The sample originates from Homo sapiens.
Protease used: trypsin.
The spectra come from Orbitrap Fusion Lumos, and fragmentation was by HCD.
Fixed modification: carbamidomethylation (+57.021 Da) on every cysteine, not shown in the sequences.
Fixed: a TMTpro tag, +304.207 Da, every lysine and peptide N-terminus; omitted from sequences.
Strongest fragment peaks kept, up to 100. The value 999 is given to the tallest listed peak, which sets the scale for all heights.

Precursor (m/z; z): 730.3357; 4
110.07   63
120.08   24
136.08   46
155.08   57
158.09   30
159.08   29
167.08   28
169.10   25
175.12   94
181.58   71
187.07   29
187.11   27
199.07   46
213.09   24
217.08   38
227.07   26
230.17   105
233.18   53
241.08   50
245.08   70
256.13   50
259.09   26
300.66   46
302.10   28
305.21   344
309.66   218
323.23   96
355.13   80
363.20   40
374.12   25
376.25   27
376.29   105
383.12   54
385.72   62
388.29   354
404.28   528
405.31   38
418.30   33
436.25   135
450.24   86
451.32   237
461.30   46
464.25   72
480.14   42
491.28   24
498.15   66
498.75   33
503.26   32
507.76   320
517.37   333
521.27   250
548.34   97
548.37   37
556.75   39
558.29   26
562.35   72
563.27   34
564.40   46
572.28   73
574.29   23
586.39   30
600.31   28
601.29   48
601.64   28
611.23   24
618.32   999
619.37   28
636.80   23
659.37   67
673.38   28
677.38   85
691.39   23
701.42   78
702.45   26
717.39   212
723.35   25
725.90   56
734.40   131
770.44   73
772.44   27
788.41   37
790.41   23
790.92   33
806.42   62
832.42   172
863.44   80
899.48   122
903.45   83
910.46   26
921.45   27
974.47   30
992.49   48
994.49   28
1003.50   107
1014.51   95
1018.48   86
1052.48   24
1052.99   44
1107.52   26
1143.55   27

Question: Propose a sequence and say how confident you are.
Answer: VLS[+79.9663]DS[+79.9663]EDEEKDADVPGTSTR
Certainty: 0.99
Lower-ranked matches: none

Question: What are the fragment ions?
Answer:
155.08 → int PG
158.09 → y1-NH3
159.08 → int GT
175.12 → y1
187.07 → int DA
217.08 → int ED-CO
227.07 → int ED-H2O
241.08 → int EE-H2O
245.08 → int ED
256.13 → int PGT
259.09 → int EE
300.66 → y6-H2O^2
302.10 → int DAD
305.21 → whole tag
309.66 → y6^2
363.20 → y3
374.12 → int EDE
376.29 → a1
404.28 → b1
464.25 → y4
503.26 → y5-H2O
517.37 → b2
521.27 → y5
548.34 → int KD
562.35 → int EK
586.39 → b3-H3PO4
600.31 → y6-H2O
601.29 → y6-NH3
618.32 → y6
619.37 → int KDA
659.37 → int EKD-H2O
673.38 → int EEK-H2O
677.38 → int EKD
691.39 → int EEK
701.42 → b4-H3PO4
717.39 → y7
725.90 → y11^2
734.40 → int KDAD
790.41 → y12^2
790.92 → y12^2 M+1
806.42 → int DEEK
832.42 → y8
903.45 → y9
1018.48 → y10
1052.48 → b13-H3PO4^2
1052.99 → b13-H3PO4^2 M+1